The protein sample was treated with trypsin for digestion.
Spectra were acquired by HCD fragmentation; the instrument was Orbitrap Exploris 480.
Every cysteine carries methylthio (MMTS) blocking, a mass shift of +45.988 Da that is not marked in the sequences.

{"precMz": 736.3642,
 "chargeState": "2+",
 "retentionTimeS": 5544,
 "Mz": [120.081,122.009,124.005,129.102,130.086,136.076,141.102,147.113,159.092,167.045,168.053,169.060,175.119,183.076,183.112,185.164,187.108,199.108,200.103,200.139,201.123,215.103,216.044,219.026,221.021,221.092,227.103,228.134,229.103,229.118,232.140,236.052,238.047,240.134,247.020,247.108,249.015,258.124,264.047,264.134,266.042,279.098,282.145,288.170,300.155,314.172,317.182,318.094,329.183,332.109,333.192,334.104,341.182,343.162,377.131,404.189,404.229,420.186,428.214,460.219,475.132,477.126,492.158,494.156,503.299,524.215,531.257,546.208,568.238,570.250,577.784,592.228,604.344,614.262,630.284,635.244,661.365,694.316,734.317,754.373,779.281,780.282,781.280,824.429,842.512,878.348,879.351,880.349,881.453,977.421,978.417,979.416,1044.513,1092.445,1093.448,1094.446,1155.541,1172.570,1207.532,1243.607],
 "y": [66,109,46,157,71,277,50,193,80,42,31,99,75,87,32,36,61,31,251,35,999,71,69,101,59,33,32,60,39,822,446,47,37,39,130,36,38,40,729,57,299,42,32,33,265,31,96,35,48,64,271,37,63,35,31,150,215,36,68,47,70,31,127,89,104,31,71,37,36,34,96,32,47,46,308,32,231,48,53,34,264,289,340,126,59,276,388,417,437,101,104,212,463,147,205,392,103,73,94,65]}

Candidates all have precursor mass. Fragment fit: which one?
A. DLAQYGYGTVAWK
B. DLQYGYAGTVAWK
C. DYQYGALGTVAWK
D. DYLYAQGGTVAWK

The peptide is DLAQYGYGTVAWK (A).

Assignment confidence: 0.99
Fragment matches: 129.10 -> y1-18; 130.09 -> y1-17; 136.08 -> imm Y; 147.11 -> y1; 159.09 -> imm W; 201.12 -> a2; 229.12 -> b2; 282.15 -> b3-18; 300.16 -> b3; 329.18 -> int(GTVA); 333.19 -> y2; 404.23 -> y3; 420.19 -> int(AQYG); 428.21 -> b4; 503.30 -> y4; 577.78 -> y10-18(2+); 604.34 -> y5; 630.28 -> b6-18; 661.37 -> y6; 824.43 -> y7; 881.45 -> y8; 1044.51 -> y9; 1155.54 -> y10-17; 1172.57 -> y10; 1243.61 -> y11